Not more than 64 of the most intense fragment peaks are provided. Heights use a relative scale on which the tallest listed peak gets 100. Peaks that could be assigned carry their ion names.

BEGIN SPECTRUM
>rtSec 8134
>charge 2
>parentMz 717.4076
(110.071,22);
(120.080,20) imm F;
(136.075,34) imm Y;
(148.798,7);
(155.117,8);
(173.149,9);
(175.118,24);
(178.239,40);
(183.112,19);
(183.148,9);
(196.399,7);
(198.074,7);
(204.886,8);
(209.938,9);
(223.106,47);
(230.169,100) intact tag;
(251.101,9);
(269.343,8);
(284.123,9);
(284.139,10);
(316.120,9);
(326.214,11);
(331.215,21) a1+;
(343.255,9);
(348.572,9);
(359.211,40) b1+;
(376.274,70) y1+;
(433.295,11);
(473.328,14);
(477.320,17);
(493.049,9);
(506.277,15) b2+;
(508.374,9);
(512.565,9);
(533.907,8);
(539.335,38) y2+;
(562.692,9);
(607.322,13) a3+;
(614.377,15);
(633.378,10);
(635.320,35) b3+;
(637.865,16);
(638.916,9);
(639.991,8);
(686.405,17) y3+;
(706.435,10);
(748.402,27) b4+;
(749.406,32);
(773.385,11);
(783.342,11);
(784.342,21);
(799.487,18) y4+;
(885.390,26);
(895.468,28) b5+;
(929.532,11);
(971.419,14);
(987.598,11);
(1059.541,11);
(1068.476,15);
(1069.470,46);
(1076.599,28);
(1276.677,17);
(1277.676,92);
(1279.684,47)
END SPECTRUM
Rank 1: (+229.16)-EFELFYK(+229.16)
Reliability: 99%
Elemental formula: C65[13C]8H106N10[15N]2O17 | Calculated monoisotopic mass: 1432.8008 Da | Bonds covered: 6 of 6 | Observed mass: 1432.801 Da

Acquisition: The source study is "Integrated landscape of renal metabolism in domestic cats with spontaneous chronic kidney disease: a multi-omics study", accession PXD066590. The sample was obtained from Felis catus. Recorded for this sample: material: kidney cortex. Proteins were digested with trypsin. Measurements were performed with Orbitrap Fusion Lumos as the instrument.